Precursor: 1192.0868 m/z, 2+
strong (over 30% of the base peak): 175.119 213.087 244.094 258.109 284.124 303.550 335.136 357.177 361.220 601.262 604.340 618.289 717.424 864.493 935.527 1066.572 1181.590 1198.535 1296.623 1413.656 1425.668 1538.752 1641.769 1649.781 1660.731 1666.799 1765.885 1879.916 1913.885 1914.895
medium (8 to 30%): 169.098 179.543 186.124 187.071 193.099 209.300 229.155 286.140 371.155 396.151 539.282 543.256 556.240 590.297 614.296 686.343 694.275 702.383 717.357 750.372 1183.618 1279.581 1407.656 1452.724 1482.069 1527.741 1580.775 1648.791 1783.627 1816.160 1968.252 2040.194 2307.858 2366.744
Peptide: VGEAFNVQLEDDMAFLSGVVSR (confidence 99%)
Modified residues: none
Chemical formula: C104H163N27O35S
Monoisotopic mass: 2382.1526 Da
Precursor error: +2.7 ppm
Share of listed intensity explained: 51%
Backbone bonds with an ion: 16 of 21
Protein match: Probable manganese-dependent inorganic pyrophosphatase (ppaC, P65752)
Residues: 274-295
Order not fixed by the main ion series: V1-E3, S17-V19, V20-S21
Identified fragments: 175.119 y1 | 187.071 GE internal | 258.109 GEA internal | 286.140 b3 | 357.177 b4 | 361.220 y3 | 590.297 a6 | 601.262 b6-NH3 | 604.340 y6 | 618.289 b6 | 717.357 b7 | 717.424 y7 | 864.493 y8 | 935.527 y9 | 1066.572 y10 | 1181.590 y11 | 1296.623 y12 | 1407.656 y13-H2O | 1425.668 y13 | 1538.752 y14 | 1648.791 y15-H2O | 1649.781 y15-NH3 | 1666.799 y15 | 1765.885 y16 | 1879.916 y17

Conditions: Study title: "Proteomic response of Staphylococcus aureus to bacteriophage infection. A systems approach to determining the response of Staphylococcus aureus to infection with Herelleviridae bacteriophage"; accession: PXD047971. The sample originates from Staphylococcus aureus. The sample: strain: SA191REV (sequence type 239); material: cells; medium: LB. Protease for the digest: trypsin. Note that the instrument was Q Exactive HF.